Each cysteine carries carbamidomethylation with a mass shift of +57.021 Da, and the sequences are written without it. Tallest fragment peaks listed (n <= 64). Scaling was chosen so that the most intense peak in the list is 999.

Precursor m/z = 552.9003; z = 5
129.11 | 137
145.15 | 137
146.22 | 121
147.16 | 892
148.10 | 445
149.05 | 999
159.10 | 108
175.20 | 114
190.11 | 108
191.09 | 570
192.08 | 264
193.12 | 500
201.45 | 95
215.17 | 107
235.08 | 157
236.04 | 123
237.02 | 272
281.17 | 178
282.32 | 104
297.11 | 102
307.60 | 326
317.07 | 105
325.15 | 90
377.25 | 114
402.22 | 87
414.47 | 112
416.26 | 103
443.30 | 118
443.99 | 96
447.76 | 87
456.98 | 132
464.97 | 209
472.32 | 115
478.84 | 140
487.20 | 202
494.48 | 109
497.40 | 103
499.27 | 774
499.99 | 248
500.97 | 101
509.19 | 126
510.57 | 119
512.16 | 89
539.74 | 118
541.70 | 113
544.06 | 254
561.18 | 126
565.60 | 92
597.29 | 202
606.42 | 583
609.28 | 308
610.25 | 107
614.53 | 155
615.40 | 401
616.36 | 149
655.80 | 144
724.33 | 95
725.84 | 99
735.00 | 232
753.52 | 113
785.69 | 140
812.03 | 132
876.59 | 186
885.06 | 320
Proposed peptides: {"AAGPVGGVVGGAVGAATGTVGGVLGVDPDARR": 0.90}
Elemental formula: C117H198N38O39 | Monoisotopic mass: 2759.4678 Da | Precursor mass error: -1.0 ppm | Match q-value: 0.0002 | Organism: Methylorubrum extorquens | Order not shown by the fragments: A1-P4, V5-V8, V9-V13, G14-A16, T17-T19, G21-D27, P28-D29, A30-R31
Fragment matches:
149.05,b4++
175.20,y1
297.11,b4
307.60,y5++
402.22,y3
606.42,y12++
609.28,b8
610.25,b8 isotope
725.84,b19++
785.69,y16++
885.06,y19++

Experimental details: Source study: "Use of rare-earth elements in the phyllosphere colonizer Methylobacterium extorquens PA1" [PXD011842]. Organism: Methylorubrum extorquens PA1. Sample conditions: strain: PA1; material: bacterial cells; setting: in planta (Arabidopsis thaliana phyllosphere). Cleaved with trypsin. Spectra were acquired by HCD fragmentation; the instrument was Orbitrap Fusion. Expect fragment mass errors of up to 0.5 m/z.